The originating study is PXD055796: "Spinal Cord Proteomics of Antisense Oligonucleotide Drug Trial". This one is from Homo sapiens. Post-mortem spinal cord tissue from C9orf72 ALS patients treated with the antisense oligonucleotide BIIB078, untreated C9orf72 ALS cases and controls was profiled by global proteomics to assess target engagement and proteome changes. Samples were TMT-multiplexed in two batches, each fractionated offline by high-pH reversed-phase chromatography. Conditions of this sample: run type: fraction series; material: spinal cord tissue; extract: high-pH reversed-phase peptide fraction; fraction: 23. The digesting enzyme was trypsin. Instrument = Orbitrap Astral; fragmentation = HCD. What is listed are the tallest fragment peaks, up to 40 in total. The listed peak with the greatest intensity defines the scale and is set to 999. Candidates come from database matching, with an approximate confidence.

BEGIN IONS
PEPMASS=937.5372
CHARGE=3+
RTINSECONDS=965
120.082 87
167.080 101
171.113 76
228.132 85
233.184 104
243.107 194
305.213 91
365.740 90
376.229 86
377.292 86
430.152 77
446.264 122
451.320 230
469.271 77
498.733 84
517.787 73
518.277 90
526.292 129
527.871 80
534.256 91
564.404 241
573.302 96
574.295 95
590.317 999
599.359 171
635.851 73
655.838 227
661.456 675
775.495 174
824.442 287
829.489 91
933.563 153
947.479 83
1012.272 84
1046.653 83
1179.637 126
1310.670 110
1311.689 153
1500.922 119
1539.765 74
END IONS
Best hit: [+304.2071]-VTFN[+0.9840]GLNQMIVIELGTNPLK[+304.2071]
Confidence: 85%
Mods: a TMTpro tag on the N-terminus, deamidation on N4 and a TMTpro tag on K20; Chemical formula: C115[13C]14H214N26[15N]4O36S; Calculated monoisotopic mass: 2809.5909 Da; Explained intensity: 39%; Species: Homo sapiens; Precursor neutral mass: 2809.590 Da
Fragment ions:
imm(F) 120.08
intact tag 305.21
y1 451.32
y2 564.40
y3 661.46
y4 775.50
b5 824.44
y6 933.56
y7 1046.65
b8 1179.64
b9 1310.67
y11 1500.92